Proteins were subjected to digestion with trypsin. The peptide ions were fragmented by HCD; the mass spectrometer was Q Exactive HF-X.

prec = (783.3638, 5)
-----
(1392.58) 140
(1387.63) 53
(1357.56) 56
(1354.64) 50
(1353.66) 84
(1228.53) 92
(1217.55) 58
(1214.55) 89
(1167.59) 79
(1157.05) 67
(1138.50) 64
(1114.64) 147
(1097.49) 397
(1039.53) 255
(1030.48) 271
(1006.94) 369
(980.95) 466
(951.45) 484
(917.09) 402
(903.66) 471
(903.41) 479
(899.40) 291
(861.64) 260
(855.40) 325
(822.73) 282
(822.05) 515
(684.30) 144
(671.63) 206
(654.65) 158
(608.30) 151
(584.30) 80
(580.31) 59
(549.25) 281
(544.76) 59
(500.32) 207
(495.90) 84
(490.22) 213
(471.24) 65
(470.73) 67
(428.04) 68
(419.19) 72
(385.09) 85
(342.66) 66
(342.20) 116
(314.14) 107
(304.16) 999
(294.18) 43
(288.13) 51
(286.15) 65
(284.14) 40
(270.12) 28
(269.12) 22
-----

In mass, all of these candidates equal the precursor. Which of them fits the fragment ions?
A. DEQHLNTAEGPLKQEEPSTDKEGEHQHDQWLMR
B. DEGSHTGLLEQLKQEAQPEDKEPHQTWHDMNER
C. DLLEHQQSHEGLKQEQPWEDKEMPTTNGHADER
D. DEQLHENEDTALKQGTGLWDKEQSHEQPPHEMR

C

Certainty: 99%
Peak labels:
284.14 → internal PW
286.15 → y2-H2O
304.16 → y2
314.14 → y5^2
342.20 → b3
342.66 → y6^2
419.19 → y3
471.24 → b4
490.22 → y4
495.90 → y13^3
544.76 → b9^2
549.25 → y10^2
580.31 → a5
608.30 → b5
671.63 → y17^3
684.30 → y6
899.40 → y8
951.45 → b8
1006.94 → y17^2
1097.49 → y10
1157.05 → b19^2
1214.55 → b20^2
1217.55 → b10
1228.53 → y11
1357.56 → y12